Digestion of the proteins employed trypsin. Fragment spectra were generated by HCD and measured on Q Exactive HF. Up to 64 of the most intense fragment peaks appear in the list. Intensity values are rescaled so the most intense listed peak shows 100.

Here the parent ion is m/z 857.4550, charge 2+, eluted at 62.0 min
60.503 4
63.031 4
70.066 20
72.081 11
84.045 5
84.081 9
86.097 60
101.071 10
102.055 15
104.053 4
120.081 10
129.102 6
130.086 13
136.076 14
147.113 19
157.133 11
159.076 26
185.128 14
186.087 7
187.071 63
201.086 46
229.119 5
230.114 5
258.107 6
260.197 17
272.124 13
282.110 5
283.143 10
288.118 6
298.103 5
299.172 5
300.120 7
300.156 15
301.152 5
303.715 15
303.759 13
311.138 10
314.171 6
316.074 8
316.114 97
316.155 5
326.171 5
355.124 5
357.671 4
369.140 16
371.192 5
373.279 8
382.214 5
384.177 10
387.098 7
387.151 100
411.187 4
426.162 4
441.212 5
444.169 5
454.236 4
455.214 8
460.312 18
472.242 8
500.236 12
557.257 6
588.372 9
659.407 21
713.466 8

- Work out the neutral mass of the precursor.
  That works out to 1712.895 Da: (m/z − 1.00728) × 2.

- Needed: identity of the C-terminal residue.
  K, lysine.

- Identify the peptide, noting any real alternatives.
  - DAEALGQGEAIAQSILK: 99%

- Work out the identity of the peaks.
  147.113  y1
260.197  y2
373.279  y3
460.312  y4
588.372  y5
659.407  y6
187.071  b2
316.114  b3
387.151  b4
500.236  b5
557.257  b6
129.102  y1-H2O
130.086  y1-NH3
298.103  b3-H2O
369.140  b4-H2O
159.076  a2
288.118  a3
472.242  a5
157.133  int. AL-CO
185.128  int. AL
186.087  int. GQ
201.086  int. AE
258.107  int. GEA
272.124  int. AEA
299.172  int. LGQ
314.171  int. EAL
371.192  int. EALG
84.045  E-H2O immonium
84.081  K-NH3 immonium
86.097  L/I immonium
101.071  Q immonium
102.055  E immonium

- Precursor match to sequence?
  Referenced to the computed m/z of 857.4545, the error is +0.6 ppm.

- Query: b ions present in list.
  b2, b3, b4, b5 and b6.